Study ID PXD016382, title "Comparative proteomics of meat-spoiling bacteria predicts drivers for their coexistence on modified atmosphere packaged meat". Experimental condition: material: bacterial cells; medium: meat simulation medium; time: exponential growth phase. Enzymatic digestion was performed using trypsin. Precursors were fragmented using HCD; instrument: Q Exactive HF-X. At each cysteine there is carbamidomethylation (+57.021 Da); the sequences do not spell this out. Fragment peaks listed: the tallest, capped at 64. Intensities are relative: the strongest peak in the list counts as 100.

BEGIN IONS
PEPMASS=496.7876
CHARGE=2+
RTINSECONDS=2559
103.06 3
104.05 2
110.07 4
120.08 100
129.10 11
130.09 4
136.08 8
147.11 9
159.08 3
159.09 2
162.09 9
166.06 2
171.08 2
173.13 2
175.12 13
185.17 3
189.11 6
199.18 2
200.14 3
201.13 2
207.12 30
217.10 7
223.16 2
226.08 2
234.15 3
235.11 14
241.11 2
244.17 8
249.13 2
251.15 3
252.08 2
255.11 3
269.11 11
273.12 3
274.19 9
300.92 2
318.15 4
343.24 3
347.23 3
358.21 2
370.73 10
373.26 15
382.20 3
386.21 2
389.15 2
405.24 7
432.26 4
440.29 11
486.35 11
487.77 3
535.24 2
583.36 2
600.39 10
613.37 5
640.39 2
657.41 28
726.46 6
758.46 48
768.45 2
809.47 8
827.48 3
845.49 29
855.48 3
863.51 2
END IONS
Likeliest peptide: FSTGNLVVR (prob. 99%)
Chemical formula: C44H73N13O13; Bonds covered: 8 of 8; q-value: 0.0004; Stretches of unproven order: none
Assigned peaks: [(175.12, "y1"), (274.19, "y2"), (373.26, "y3"), (486.35, "y4"), (600.39, "y5"), (657.41, "y6"), (758.46, "y7"), (845.49, "y8"), (235.11, "b2"), (583.36, "y5-NH3"), (640.39, "y6-NH3"), (370.73, "y7-H2O^2"), (827.48, "y8-H2O"), (217.10, "b2-H2O"), (318.15, "b3-H2O"), (207.12, "a2"), (159.08, "internal TG"), (255.11, "internal TGN-H2O"), (273.12, "internal TGN"), (386.21, "internal TGNL"), (120.08, "Imm-F")]